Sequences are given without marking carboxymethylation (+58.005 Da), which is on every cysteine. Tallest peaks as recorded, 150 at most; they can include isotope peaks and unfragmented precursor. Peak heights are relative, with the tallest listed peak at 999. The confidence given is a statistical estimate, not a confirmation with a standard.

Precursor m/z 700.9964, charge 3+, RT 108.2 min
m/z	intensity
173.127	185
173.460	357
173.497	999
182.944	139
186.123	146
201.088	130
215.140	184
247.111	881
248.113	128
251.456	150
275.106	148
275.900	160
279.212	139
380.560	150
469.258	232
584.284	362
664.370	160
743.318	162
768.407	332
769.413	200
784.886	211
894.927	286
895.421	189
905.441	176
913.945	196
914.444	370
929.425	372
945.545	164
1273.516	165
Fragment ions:
186.123 int GK
247.111 a2
248.113 a2 13C
275.106 b2
469.258 y3
584.284 y4
768.407 y6
769.413 y6 13C
905.441 y15-NH3++
913.945 y15++
914.444 y15++ 13C
929.425 y7
Candidate: CLEEGKLVNQCALDFFR 90%
Modified residues: only the fixed ones
Chemical formula: C91H141N23O30S2
Precursor error: +0.8 ppm
Intensity explained: 47%

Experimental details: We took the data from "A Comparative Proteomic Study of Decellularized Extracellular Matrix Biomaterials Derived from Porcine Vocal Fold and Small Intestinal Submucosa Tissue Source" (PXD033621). The material is from Sus scrofa. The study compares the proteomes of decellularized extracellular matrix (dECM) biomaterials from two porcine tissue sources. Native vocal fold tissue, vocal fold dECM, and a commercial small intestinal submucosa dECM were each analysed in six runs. Enzyme used for proteolysis: trypsin. MS instrument: Orbitrap Fusion.